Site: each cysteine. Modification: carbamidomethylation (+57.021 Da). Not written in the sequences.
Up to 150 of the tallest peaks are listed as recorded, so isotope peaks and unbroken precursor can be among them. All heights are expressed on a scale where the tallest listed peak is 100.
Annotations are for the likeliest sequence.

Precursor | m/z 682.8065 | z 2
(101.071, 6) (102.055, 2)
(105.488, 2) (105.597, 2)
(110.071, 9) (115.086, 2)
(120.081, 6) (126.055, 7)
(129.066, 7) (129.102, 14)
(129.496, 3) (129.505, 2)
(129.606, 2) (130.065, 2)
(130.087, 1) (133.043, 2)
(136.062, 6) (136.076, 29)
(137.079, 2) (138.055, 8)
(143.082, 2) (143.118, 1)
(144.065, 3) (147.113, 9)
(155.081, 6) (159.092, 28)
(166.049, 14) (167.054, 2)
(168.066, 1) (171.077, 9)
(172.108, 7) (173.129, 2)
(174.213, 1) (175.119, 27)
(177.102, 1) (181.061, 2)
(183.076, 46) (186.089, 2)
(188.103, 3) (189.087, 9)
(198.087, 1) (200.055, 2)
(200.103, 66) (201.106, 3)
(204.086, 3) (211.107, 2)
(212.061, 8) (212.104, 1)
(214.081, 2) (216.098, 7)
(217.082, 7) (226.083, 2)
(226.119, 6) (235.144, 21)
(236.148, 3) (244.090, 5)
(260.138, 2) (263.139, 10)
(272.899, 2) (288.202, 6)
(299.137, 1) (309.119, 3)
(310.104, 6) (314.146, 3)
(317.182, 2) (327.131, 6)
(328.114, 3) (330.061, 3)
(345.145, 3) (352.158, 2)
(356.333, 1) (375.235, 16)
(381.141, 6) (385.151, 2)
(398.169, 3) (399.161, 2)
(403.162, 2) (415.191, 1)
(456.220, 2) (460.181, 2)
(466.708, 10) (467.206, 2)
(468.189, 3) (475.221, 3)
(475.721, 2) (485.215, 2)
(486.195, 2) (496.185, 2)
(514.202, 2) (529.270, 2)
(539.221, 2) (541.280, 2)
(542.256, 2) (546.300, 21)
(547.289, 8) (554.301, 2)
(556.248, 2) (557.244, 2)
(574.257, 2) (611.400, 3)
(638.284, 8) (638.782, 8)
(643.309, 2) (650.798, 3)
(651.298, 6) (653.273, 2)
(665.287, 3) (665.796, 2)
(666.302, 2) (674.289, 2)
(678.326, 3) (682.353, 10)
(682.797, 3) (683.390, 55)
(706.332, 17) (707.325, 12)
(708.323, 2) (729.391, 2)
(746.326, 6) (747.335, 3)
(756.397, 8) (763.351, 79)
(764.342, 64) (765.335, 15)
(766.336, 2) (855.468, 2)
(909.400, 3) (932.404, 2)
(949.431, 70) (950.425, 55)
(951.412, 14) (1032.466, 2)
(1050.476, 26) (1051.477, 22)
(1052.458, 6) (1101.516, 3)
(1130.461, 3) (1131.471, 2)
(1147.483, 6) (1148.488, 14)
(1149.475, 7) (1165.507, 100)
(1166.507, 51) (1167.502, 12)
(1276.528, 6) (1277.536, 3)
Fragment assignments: none made
ID: no reliable match
Precursor neutral mass: 1363.598 Da

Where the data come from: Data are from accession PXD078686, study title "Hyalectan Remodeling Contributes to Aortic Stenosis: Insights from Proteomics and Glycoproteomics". Origin (species): Homo sapiens. Sample conditions: material: aortic valve leaflet; extract: 4 M guanidine hydrochloride extract (core matrisome), deglycosylated. The digestion used trypsin. Peptides were fragmented with HCD and the spectra were recorded on Q Exactive HF.